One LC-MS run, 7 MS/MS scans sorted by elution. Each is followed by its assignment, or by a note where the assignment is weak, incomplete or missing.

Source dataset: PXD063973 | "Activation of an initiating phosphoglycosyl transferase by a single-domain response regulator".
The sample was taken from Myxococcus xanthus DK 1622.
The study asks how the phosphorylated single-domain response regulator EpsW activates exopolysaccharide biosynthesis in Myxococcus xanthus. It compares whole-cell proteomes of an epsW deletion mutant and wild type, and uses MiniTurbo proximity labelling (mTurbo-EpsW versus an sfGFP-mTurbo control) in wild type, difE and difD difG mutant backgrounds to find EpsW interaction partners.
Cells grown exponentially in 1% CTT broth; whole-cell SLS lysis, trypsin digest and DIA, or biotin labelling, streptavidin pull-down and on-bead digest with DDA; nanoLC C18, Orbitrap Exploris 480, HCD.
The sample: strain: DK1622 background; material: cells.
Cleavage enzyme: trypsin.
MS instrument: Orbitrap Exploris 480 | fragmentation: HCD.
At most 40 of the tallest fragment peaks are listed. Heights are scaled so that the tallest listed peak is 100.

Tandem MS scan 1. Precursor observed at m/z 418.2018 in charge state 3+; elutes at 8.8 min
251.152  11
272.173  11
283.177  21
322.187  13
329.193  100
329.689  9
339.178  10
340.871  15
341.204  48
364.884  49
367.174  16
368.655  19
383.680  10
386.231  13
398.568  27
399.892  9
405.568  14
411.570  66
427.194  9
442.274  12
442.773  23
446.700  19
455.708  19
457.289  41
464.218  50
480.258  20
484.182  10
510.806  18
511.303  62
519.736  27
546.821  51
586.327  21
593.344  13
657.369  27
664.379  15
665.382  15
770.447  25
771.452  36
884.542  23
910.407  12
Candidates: no reliable match
Some peaks fit a peptide that may have been co-isolated: GTAHILAEKGPR [z=3] - 272.173 (y2), 329.193 (y3), 367.174 (b4), 457.289 (y4), 480.258 (b5), 586.327 (y5), 593.344 (b6), 657.369 (y6), 664.379 (b7), 770.447 (y7)

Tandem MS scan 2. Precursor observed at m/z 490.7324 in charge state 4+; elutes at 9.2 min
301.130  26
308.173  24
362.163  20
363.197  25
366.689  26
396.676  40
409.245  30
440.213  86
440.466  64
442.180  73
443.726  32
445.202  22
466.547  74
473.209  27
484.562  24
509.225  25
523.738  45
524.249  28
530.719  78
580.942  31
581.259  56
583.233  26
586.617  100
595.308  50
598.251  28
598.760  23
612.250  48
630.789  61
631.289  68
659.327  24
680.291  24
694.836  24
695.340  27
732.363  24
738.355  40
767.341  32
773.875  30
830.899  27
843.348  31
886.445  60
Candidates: unassigned

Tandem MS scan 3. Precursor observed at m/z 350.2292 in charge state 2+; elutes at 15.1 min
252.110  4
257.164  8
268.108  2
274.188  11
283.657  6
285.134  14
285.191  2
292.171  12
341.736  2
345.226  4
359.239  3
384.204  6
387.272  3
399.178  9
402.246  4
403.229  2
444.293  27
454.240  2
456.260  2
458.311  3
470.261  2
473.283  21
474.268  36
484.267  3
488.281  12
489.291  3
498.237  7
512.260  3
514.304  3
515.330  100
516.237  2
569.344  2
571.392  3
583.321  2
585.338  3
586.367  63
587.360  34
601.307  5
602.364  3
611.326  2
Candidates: {"LAAGIVR": "highly likely"}
Calculated monoisotopic mass: 698.4439 Da | Bonds covered: 5 of 6
Ion assignments: 515.330 (y5), 586.367 (y6), 444.293 (y4), 274.188 (y2), 257.164 (y2-NH3), 387.272 (y3), 569.344 (y6-NH3)

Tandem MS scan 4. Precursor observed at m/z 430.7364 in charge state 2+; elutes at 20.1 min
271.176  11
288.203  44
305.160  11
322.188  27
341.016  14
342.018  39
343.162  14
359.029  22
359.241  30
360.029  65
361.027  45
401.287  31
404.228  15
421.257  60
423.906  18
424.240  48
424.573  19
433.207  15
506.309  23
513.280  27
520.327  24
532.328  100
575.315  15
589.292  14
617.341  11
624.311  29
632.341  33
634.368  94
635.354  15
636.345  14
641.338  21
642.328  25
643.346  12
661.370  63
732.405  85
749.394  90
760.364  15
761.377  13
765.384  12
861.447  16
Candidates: {"GAAEMILR": "highly likely"}
Calculated monoisotopic mass: 859.4586 Da | Bonds covered: 5 of 7
Ion assignments: 532.328 (y4), 732.405 (y6), 661.370 (y5), 288.203 (y2), 401.287 (y3), 322.188 (y5-H2O²⁺), 271.176 (y2-NH3)
Likely co-fragmented peptide: QGLKPEEFIAR [z=3] - 359.241 (y3), 506.309 (y4), 635.354 (y5), 861.447 (y7)

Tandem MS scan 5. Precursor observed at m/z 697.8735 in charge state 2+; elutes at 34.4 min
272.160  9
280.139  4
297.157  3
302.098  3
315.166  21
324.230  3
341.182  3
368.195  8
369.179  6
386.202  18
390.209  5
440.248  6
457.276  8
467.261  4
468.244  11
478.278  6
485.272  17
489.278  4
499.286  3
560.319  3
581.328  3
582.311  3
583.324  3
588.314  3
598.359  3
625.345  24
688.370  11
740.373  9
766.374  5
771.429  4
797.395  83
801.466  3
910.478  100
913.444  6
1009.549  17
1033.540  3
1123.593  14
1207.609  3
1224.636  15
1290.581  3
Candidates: none found

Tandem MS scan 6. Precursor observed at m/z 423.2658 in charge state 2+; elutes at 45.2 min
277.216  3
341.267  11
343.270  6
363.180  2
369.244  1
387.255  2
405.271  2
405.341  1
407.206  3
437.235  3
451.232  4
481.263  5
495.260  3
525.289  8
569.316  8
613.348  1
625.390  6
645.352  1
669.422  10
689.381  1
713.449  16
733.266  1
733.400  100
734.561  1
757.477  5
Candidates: unassigned

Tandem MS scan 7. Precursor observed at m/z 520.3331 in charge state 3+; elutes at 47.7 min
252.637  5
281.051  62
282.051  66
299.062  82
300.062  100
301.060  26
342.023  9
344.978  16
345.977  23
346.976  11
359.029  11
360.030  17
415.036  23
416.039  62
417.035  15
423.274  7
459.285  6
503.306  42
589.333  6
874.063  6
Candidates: no peptide assigned